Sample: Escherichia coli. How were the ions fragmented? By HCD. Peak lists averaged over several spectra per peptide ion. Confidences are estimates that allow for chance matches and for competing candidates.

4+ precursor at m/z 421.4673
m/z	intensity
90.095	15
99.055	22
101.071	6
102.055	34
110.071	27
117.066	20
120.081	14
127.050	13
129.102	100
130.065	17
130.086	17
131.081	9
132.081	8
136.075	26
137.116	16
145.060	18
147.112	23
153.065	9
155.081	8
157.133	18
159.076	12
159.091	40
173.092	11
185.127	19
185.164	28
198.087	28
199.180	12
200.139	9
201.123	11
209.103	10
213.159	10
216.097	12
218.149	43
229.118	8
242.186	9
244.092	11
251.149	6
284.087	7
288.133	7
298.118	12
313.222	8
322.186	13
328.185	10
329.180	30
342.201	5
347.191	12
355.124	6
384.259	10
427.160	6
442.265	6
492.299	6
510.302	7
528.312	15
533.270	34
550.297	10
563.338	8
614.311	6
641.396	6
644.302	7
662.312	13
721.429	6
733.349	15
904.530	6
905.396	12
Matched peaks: 147.112: y1 | 218.149: y2 | 347.191: y3 | 533.270: y4 | 662.312: y5 | 733.349: y6 | 905.396: y8 | 145.060: b2 | 216.097: b3 | 329.180: b4 | 129.102: y1-H2O | 130.086: y1-NH3 | 200.139: y2-H2O | 201.123: y2-NH3 | 644.302: y5-H2O | 127.050: b2-H2O | 198.087: b3-H2O | 117.066: a2 | 244.092: GDA internal | 102.055: E immonium | 159.091: W immonium
Potential peptides: {"GSALK(+8)ALEGDAEWEAK": "99%"}
Monoisotopic mass: 1681.8403 Da